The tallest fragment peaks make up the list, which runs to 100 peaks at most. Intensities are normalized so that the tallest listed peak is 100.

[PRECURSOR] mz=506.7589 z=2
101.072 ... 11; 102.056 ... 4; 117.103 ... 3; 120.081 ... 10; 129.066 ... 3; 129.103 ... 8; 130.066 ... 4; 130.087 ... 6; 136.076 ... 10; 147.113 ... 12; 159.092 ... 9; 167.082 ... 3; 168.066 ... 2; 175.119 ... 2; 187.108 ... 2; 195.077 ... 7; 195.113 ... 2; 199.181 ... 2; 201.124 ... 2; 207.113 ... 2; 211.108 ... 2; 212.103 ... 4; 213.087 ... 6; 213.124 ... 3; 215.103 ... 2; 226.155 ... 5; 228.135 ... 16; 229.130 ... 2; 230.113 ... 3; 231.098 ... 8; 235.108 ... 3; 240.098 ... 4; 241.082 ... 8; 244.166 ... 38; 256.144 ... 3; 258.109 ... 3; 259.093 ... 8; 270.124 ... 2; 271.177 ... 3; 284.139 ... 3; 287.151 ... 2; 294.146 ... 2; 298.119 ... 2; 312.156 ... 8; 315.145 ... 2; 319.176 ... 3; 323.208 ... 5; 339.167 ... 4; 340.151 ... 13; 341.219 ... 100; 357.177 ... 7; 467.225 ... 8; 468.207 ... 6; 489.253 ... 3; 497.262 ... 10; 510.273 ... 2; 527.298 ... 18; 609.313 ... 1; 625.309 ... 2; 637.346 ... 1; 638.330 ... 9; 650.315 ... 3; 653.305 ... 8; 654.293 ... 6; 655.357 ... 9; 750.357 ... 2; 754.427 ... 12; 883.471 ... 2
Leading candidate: QEVQWPPK isolated at M+1, probable, 90%
Formula: C47H70N12O13
Bonds covered: 7 of 7
Residues whose order the peaks leave open: none
Assigned peaks: 101.07 a1, 102.06 imm(E), 129.10 y1-H2O, 130.09 y1-NH3, 147.11 y1, 159.09 imm(W), 195.11 int. PP, 226.16 y2-H2O, 228.14 int. VQ, 230.11 a2, 240.10 b2-H2O, 241.08 b2-NH3, 244.17 y2, 256.14 int. WP-CO, 258.11 b2, 284.14 int. WP, 287.15 int. QW-CO, 315.15 int. QW, 323.21 y3-H2O, 339.17 b3-H2O, 340.15 b3-NH3, 341.22 y3, 357.18 b3, 467.23 b4-H2O, 468.21 b4-NH3, 497.26 precursor-H2O^2, 510.27 y4-NH3, 527.30 y4, 638.33 y5-NH3, 653.31 b5-H2O, 654.29 b5-NH3, 655.36 y5, 750.36 b6-H2O, 754.43 y6, 883.47 y7

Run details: Sample species: Homo sapiens. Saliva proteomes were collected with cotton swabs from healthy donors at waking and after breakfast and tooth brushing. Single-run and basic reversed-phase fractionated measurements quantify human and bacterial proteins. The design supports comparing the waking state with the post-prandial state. Conditions of this sample: material: saliva; clinical group: healthy; fraction: 1. The proteins had been digested by trypsin. Dissociation method: HCD.